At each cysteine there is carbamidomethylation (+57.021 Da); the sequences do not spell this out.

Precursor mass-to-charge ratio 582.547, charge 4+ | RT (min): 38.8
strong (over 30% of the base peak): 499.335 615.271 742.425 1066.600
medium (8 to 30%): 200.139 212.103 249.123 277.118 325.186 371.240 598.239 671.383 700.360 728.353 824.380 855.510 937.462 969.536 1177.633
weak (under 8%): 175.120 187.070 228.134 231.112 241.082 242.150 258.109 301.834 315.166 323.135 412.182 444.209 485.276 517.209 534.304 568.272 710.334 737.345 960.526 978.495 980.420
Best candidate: ADKEGNIQEFEPNLAGDKPVR
P(correct): 99%
Mods: none | Chemical formula: C100H159N29O35 | Calculated mass: 2326.1553 Da | Share of listed intensity explained: 84% | Bond coverage: 13 of 20 | Neutral mass: 2326.159 Da
Matched peaks: 175.120 y1; 187.070 b2; 200.139 int NI-28; 212.103 int PN; 228.134 int NI; 242.150 int IQ; 249.123 int EF-28; 258.109 int QE; 277.118 int EF; 315.166 b3; 325.186 int PNL; 371.240 y3; 444.209 b4; 485.276 y9^2+; 499.335 y4; 568.272 int PNLAGD; 598.239 b6-17; 615.271 b6; 671.383 y6; 700.360 a7; 710.334 b7-18; 728.353 b7; 742.425 y7; 855.510 y8; 969.536 y9; 1066.600 y10; 1177.633 y11-18

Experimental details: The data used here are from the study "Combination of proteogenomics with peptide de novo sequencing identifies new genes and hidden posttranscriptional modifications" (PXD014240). The biological material was derived from Sordaria macrospora. Experimental condition: strain: R19027 (wild type); genotype: wild type; genome: PRJNA391581; material: mycelium; time: 7 days; medium: BMM liquid medium; method: trypsin digestion, pH 8. The protease here was trypsin.